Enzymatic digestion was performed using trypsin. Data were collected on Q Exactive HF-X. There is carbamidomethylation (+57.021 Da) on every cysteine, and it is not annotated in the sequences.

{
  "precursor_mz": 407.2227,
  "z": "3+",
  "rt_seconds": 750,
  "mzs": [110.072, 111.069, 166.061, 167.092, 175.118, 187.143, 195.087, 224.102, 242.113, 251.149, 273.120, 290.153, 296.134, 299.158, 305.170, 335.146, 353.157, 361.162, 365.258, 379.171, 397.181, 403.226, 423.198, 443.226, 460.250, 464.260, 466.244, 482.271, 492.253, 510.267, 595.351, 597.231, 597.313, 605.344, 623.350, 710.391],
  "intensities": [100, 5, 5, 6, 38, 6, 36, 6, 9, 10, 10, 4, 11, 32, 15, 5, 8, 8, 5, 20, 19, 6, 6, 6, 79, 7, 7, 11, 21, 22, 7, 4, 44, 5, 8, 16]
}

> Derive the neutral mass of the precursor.
It comes to 1218.646 Da, via (m/z − 1.00728) × 3.

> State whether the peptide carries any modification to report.
No, none.

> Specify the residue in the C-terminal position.
Arginine, R.

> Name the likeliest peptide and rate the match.
1. HGTTILHGLDR	firm, 99%

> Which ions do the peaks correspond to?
{"110.07": "Imm-H", "167.09": "a2", "175.12": "y1", "195.09": "b2", "251.15": "internal LH", "273.12": "y2-NH3", "290.15": "y5-H2O^2", "296.13": "b3", "299.16": "y5^2", "379.17": "b4-H2O", "397.18": "b4", "403.23": "y3", "423.20": "internal HGLD", "443.23": "y4-NH3", "460.25": "y4", "482.27": "a5", "492.25": "b5-H2O", "510.27": "b5", "595.35": "a6", "597.31": "y5", "605.34": "b6-H2O", "623.35": "b6", "710.39": "y6"}